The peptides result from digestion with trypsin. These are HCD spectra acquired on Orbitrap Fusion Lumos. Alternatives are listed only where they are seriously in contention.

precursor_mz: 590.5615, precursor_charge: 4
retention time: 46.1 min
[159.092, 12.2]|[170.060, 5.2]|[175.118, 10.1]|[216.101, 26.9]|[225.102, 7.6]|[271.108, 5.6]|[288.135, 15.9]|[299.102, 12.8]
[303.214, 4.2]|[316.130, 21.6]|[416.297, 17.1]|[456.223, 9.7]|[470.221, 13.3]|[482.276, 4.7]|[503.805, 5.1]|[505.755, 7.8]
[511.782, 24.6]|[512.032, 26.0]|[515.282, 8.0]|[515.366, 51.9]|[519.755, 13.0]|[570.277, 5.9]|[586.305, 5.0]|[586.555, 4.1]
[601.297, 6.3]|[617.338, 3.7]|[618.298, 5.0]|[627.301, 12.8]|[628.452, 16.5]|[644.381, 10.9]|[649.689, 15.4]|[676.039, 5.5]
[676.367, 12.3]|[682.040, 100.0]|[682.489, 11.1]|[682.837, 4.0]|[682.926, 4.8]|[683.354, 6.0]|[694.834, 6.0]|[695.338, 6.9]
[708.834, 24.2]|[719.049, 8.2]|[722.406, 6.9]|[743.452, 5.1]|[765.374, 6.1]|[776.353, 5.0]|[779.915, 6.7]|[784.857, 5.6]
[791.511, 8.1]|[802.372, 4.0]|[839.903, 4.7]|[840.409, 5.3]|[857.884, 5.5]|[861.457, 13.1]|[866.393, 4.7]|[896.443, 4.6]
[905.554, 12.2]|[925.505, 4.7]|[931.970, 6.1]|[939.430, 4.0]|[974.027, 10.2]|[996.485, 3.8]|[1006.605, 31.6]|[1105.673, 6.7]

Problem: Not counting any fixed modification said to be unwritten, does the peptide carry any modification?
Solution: No, nothing to report.

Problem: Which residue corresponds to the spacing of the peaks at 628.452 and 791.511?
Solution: Gap of 163.059 observed, consistent with residue mass 163.063 for tyrosine (Y).

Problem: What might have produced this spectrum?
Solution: {"WEPPKYDGGSHVTNYIVLKR": "99%"}

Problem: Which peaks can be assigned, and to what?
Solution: 175.118 [y1] | 303.214 [y2] | 416.297 [y3] | 515.366 [y4] | 628.452 [y5] | 791.511 [y6] | 905.554 [y7] | 1006.605 [y8] | 503.805 [y8(2+)] | 1105.673 [y9] | 722.406 [y13(2+)] | 779.915 [y14(2+)] | 861.457 [y15(2+)] | 925.505 [y16(2+)] | 617.338 [y16(3+)] | 974.027 [y17(2+)] | 649.689 [y17(3+)] | 682.040 [y18(3+)] | 511.782 [y18(4+)] | 316.130 [b2] | 784.857 [b14(2+)] | 866.393 [b15(2+)] | 776.353 [b14-NH3(2+)] | 857.884 [b15-NH3(2+)] | 288.135 [a2] | 586.305 [prec-NH3(4+)] | 601.297 [int. PPKYD] | 159.092 [immonium W] | 512.032 [y18(4+) isotope] | 586.555 [prec-NH3(4+) isotope]